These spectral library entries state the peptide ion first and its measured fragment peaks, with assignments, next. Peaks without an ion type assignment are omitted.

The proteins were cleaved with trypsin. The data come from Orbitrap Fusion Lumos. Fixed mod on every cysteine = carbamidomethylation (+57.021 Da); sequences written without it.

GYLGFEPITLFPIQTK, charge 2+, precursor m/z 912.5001
147.112 / 70 [y1]
177.102 / 93 [GF-CO internal]
183.149 / 180 [PI-CO internal]
193.097 / 250 [a2]
197.128 / 52 [IT-H2O internal]
205.098 / 173 [GF internal]
211.144 / 115 [PI internal]
215.139 / 71 [IT internal]
221.092 / 169 [b2]
245.129 / 67 [FP internal]
248.160 / 75 [y2]
261.159 / 58 [LF internal]
277.118 / 91 [FE internal]
294.181 / 92 [PIT-H2O internal]
312.192 / 136 [PIT internal]
318.183 / 55 [LGF internal]
334.139 / 58 [GFE internal]
339.203 / 161 [PIQ internal]
358.209 / 100 [y3-H2O]
359.193 / 89 [y3-NH3]
374.171 / 82 [FEP internal]
376.220 / 121 [y3]
391.197 / 73 [b4]
425.276 / 89 [PITL internal]
440.251 / 53 [PIQT internal]
568.346 / 76 [y5-H2O]
569.328 / 55 [y5-NH3]
572.343 / 112 [PITLF internal]
586.356 / 999 [y5]
733.424 / 316 [y6]
846.508 / 116 [y7]
947.554 / 211 [y8]
1060.636 / 55 [y9]
1073.558 / 237 [b10-H2O]
1157.693 / 658 [y10]
1268.721 / 55 [y11-H2O]
1286.737 / 129 [y11]
1490.822 / 72 [y13]
Confidence: firm, 99%

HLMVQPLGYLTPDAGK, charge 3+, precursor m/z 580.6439
143.118 / 110 [LG-CO internal]
147.113 / 105 [y1]
171.113 / 103 [LG internal]
183.149 / 289 [PL-CO internal]
204.135 / 60 [y2]
211.144 / 91 [PL internal]
215.139 / 123 [LT internal]
223.156 / 65 [a2]
251.151 / 202 [b2]
268.166 / 85 [PLG internal]
275.172 / 186 [y3]
284.125 / 64 [PDA internal]
305.163 / 206 [b5++]
353.689 / 60 [b6++]
364.181 / 85 [b3-H2O]
382.192 / 170 [b3]
390.199 / 54 [y4]
469.241 / 72 [y5-H2O]
481.260 / 371 [b4]
487.251 / 644 [y5]
588.300 / 323 [y6]
609.319 / 999 [b5]
683.369 / 52 [y7-H2O]
701.382 / 214 [y7]
846.434 / 80 [y8-H2O]
859.445 / 54 [b8-NH3]
864.445 / 101 [y8]
876.473 / 206 [b8]
903.455 / 71 [y9-H2O]
921.467 / 539 [y9]
1034.547 / 61 [y10]
1039.537 / 67 [b9]
1131.602 / 54 [y11]
Confidence: firm, 99%

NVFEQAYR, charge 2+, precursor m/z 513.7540
101.071 / 39 [Imm-Q]
102.055 / 67 [Imm-E]
120.081 / 317 [Imm-F]
136.076 / 312 [Imm-Y]
175.119 / 180 [y1]
186.124 / 685 [a2]
214.119 / 143 [b2]
338.183 / 40 [y2]
361.187 / 34 [b3]
409.220 / 53 [y3]
537.278 / 166 [y4]
666.320 / 256 [y5]
796.366 / 37 [y6-NH3]
813.388 / 999 [y6]
912.453 / 50 [y7]
Confidence: firm, 99%